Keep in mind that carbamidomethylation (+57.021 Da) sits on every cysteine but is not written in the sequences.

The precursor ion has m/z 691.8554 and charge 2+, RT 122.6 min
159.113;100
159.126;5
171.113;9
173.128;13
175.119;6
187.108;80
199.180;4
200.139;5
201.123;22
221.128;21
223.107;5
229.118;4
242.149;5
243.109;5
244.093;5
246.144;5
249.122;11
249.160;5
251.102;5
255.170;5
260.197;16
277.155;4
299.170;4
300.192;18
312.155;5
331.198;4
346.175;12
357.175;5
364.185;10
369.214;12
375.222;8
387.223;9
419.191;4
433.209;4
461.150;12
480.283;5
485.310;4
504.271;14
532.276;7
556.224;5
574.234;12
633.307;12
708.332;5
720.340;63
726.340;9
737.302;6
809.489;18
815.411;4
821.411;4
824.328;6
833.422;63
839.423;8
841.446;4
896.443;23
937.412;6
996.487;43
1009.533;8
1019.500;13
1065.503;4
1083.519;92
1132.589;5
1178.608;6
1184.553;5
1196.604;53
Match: SVLSYLSEEDIK [99%]
Chemical formula: C61H99N13O23
Explained intensity: 72%
Backbone bonds with an ion: 9 of 11
Species: Aquifex aeolicus
Explained peaks: 260.197 (y2), 375.222 (y3), 504.271 (y4), 633.307 (y5), 720.340 (y6), 833.422 (y7), 996.487 (y8), 1083.519 (y9), 1196.604 (y10), 187.108 (b2), 300.192 (b3), 387.223 (b4), 815.411 (y7-H2O), 1065.503 (y9-H2O), 369.214 (b4-H2O), 532.276 (b5-H2O), 159.113 (a2), 173.128 (internal LS-CO), 201.123 (internal LS), 223.107 (internal SY-CO), 229.118 (internal DI), 249.160 (internal YL-CO), 251.102 (internal SY), 277.155 (internal YL), 346.175 (internal LSY-H2O), 364.185 (internal LSY), 461.150 (internal SEED)

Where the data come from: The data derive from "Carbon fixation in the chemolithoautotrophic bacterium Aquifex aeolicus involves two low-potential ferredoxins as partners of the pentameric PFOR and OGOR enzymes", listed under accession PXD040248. The analysed material came from Aquifex aeolicus. Conditions of this sample: strain: VF5; material: cells; medium: SME mineral medium with thiosulfate under H2/CO2; time: late exponential phase; extract: total protein extract (5% SDS), S-Trap digestion. Digestion of the proteins employed trypsin. The peptide ions were fragmented by HCD; the mass spectrometer was Q Exactive.